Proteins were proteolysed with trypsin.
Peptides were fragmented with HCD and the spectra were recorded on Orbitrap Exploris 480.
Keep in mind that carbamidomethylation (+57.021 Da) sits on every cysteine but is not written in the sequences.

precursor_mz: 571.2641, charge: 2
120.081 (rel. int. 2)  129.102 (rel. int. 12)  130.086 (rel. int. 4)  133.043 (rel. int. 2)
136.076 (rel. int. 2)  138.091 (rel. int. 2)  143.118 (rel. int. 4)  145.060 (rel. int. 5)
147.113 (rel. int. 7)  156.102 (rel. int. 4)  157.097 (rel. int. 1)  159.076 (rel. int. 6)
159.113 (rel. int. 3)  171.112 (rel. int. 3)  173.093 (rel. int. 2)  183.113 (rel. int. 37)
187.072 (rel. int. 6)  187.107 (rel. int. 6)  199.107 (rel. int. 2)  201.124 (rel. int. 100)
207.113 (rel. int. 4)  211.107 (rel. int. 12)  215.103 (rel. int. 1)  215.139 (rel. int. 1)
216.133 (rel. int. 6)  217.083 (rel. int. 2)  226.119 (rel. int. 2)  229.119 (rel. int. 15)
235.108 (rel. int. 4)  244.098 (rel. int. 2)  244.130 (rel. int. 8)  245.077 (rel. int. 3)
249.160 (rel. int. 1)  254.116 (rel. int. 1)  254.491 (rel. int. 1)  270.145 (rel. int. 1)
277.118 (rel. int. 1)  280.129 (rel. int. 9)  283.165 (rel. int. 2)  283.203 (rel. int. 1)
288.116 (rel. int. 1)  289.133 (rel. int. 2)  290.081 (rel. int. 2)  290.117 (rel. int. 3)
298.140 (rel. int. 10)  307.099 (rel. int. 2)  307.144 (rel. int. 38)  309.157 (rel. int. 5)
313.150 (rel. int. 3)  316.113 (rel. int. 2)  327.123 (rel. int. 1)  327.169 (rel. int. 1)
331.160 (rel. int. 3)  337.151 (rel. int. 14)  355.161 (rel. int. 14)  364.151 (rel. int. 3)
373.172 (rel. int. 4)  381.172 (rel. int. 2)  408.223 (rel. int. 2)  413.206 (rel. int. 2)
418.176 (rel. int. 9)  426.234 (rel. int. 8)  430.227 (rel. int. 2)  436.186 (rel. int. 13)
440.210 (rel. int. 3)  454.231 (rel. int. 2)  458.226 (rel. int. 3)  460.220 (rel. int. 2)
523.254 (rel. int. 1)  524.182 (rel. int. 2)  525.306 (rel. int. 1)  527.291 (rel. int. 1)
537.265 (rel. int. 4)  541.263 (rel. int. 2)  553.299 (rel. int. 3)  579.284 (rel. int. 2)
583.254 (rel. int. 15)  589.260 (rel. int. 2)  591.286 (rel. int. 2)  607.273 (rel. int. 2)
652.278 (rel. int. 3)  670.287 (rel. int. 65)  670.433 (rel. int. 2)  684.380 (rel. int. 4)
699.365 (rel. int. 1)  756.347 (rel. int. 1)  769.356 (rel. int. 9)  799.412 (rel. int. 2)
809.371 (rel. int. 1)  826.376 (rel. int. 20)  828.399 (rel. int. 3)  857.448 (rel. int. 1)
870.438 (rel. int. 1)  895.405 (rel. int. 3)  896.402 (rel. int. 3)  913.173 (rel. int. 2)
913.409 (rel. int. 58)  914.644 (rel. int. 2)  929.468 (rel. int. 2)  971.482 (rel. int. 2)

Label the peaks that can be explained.
147.113 y1
307.144 y2
436.186 y3
583.254 y4
670.287 y5
769.356 y6
826.376 y7
913.409 y8
229.119 b2
373.172 b4
129.102 y1-18
130.086 y1-17
289.133 y2-18
290.117 y2-17
418.176 y3-18
652.278 y5-18
895.405 y8-18
211.107 b2-18
298.140 b3-18
355.161 b4-18
454.231 b5-18
541.263 b6-18
201.124 a2
145.060 internal SG
157.097 internal GV
159.113 internal VS-28
187.107 internal VS
207.113 internal SF-28
226.119 internal VSG-18
235.108 internal SF
244.130 internal VSG
277.118 internal FE
290.081 internal EC
331.160 internal SGVS
364.151 internal SFE
524.182 internal SFEC
120.081 F immonium
133.043 C(cam) immonium
896.402 y8-18 iso1

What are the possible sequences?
{"EVSGVSFECK": "secure, 99%"}

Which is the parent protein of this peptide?
SRCR domain-containing protein (RvY_05618-1, A0A1D1UVN0, Ramazzottius varieornatus), residues 120 to 129.

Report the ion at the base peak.
The ion a2 gives the peak at m/z 201.124; it corresponds to the first 2 residues (EV), charge 1+, minus CO.